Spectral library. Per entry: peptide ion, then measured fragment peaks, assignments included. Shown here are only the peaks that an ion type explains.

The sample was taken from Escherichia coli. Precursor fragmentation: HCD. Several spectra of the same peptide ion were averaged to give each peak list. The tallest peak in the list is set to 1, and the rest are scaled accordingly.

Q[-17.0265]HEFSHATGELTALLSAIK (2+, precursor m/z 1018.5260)
110.07  0.26 imm H
120.08  0.60 imm F
129.10  0.37 y1-18
130.09  0.32 y1-17
147.11  0.50 y1
183.11  0.08 LS-18 internal
197.13  0.08 LT-18 internal
199.18  0.09 LL-28 internal
201.12  0.13 LS internal
209.10  0.07 HA internal
215.14  0.07 LT internal
221.10  0.14 a2
225.10  0.07 SH internal
227.18  0.08 LL internal
242.19  0.05 y2-18
249.10  0.50 b2
260.20  0.35 y2
331.23  0.15 y3
350.15  0.10 a3
378.14  0.66 b3
418.27  0.32 y4
497.22  0.14 a4
525.21  0.27 b4
531.35  0.15 y5
554.23  0.40 b10(2+)
584.25  0.07 a5
594.23  0.24 b5-18
610.77  0.23 b11(2+)
612.24  0.25 b5
644.44  0.07 y6
652.29  1.00 b12-18(2+)
661.29  0.23 b12(2+)
687.81  0.36 b13-18(2+)
696.81  0.19 b13(2+)
715.48  0.05 y7
721.30  0.20 a6
731.29  0.17 b6-18
749.30  0.26 b6
792.35  0.05 a7
820.34  0.24 b7
894.48  0.05 y17(2+)
903.38  0.08 b8-18
921.39  0.12 b8
978.41  0.07 b9
1107.45  0.30 b10
1216.72  0.13 y12
1220.54  0.17 b11
1287.76  0.14 y13
1303.58  0.13 b12-18
1321.59  0.09 b12
1374.61  0.12 b13-18
1392.63  0.20 b13
1505.71  0.13 b14
ID confidence: confident, 99%

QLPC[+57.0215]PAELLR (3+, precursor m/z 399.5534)
141.10  0.16 PA-28 internal
158.09  0.20 y1-17
169.10  0.16 PA internal
175.12  0.94 y1
214.15  0.28 a2
224.14  0.25 b2-18
242.15  0.24 b2
271.18  0.24 y2-17
288.20  0.32 y2
298.14  0.10 PAE internal
339.20  0.14 b3
401.29  0.50 y3
481.22  0.36 b4-18
482.22  0.10 b4-18 M+1
499.23  0.39 b4
512.32  0.22 y4-18
530.33  1.00 y4
601.36  0.33 y5
698.42  0.38 y6
ID confidence: confident, 99%

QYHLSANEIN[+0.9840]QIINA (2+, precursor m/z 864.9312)
136.08  0.27 imm Y
183.11  0.12 LS-18 internal
186.09  0.16 y2-18
187.07  0.50 y2-17
199.18  0.36 II-28 internal
200.14  0.40 IN-28 internal
201.12  0.09 LS internal
204.10  0.91 y2
215.14  0.08 EI-28 internal
227.18  0.25 II internal
228.13  0.58 IN internal
229.12  0.10 IN[+0.9840] internal
242.15  0.11 QI internal
243.13  0.07 EI internal
251.15  0.07 HL internal
300.16  0.17 y3-17
317.18  0.31 y3
341.22  0.11 IIN internal
411.18  0.08 b3-18
412.16  0.12 b3-17
429.19  0.28 b3
463.21  0.08 b8-18(2+)
463.71  0.09 b8-17(2+)
472.22  0.29 b8(2+)
524.26  0.09 b4-18
525.25  0.13 b4-17
528.76  0.12 b9(2+)
542.27  0.22 b4
586.28  0.09 b10(2+)
612.28  0.09 b5-17
629.31  0.13 b5
641.30  0.20 b11-18(2+)
650.30  0.32 b11(2+)
682.33  0.11 b6-18
698.34  0.13 b12-17(2+)
700.34  0.16 b6
797.36  0.13 b7-17
814.38  0.18 b7
925.42  0.19 b8-18
926.40  0.44 b8-17
943.43  0.88 b8
1028.52  0.12 a9
1038.50  0.23 b9-18
1039.49  0.44 b9-17
1056.51  1.00 b9
1153.54  0.11 b10-18
1154.52  0.15 b10-17
1171.54  0.21 b10
1281.59  0.19 b11-18
1282.57  0.42 b11-17
1299.60  0.60 b11
1394.67  0.10 b12-18
1395.66  0.21 b12-17
1412.68  0.28 b12
1525.76  0.08 b13
ID confidence: confident, 99%